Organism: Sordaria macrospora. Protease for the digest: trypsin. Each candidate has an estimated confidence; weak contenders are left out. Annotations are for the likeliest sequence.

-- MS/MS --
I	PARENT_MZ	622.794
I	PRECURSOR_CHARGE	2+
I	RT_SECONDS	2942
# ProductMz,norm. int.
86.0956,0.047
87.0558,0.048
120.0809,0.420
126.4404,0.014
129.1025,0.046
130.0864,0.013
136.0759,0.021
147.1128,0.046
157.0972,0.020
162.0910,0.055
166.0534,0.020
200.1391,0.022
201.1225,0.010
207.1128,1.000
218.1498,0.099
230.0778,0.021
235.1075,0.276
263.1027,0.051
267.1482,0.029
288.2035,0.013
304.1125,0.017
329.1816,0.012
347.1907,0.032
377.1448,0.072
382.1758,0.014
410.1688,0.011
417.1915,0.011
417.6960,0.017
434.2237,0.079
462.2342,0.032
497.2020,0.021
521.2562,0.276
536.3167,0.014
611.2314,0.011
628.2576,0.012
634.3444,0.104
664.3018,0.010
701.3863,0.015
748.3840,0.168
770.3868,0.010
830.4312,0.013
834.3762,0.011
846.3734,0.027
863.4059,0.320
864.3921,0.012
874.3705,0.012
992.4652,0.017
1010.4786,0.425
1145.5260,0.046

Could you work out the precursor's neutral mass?
Take the m/z, subtract 1.00728, multiply what remains by 2, and you get 1243.573 Da.

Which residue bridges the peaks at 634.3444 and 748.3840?
Spacing 114.0396 -> asparagine (N), residue mass 114.0429.

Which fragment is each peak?
86.0956 imm. L/I; 87.0558 imm. N; 120.0809 imm. F; 129.1025 y1-H2O+; 130.0864 y1-NH3+; 147.1128 y1+; 200.1391 y2-H2O+; 201.1225 y2-NH3+; 207.1128 a2+; 218.1498 y2+; 230.0778 internal-DN; 235.1075 b2+; 263.1027 internal-FD; 304.1125 internal-SSE; 329.1816 y3-H2O+; 347.1907 y3+; 377.1448 internal-FDN; 382.1758 b3+; 410.1688 internal-FFD; 434.2237 y4+; 497.2020 b4+; 521.2562 y5+; 634.3444 y6+; 748.3840 y7+; 863.4059 y8+; 992.4652 y9-H2O+; 1010.4786 y9+

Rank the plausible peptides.
SFFDNISSEAK
Posterior probability: 99%

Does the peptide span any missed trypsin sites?
Missed sites: 0.

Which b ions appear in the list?
b2, b3 and b4.

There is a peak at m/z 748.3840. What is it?
mz=748.3840; ion=y7+; description=the last 7 residues (NISSEAK), charge 1+